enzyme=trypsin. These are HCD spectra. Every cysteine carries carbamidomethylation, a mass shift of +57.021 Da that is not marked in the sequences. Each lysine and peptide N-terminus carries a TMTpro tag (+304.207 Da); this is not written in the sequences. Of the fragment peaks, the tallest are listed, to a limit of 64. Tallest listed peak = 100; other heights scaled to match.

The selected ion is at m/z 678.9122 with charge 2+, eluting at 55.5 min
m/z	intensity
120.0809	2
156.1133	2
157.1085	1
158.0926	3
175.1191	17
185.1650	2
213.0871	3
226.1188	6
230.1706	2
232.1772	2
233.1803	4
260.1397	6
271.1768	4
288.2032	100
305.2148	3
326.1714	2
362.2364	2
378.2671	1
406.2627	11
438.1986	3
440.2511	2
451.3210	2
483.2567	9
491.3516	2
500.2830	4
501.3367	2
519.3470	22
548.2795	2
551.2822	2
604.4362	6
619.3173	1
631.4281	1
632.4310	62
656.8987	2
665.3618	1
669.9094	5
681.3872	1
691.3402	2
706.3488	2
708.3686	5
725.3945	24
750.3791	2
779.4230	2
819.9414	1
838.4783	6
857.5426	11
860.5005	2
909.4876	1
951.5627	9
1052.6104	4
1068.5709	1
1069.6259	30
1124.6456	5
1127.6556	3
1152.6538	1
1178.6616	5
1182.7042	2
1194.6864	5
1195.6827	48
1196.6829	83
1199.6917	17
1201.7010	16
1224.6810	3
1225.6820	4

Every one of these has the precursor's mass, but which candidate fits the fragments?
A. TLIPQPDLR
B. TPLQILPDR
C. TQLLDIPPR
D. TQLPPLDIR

Best fit: A

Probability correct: 99%
Peak labels: y1 +R 175.12, y2 +L 288.20, y4 +PD 500.28, y6 +PQ 725.39, y7 +I 838.48, y8 +L 951.56, b1 +T 406.26, b2 +L 519.35, b3 +I 632.43, b5 +PQ 857.54, b7 +PD 1069.63, b8 +L 1182.70, y1-H2O 157.11, y1-NH3 158.09, y2-NH3 271.18, y4-NH3 483.26, y6-NH3 708.37, b2-H2O 501.34, a1 378.27, a2 491.35, a3 604.44, precursor-H2O++ 669.91, int(PD) 213.09, int(PQ) 226.12, int(PDL) 326.17, int(PQPD) 438.20, int(PQPDL) 551.28, tag ion 305.21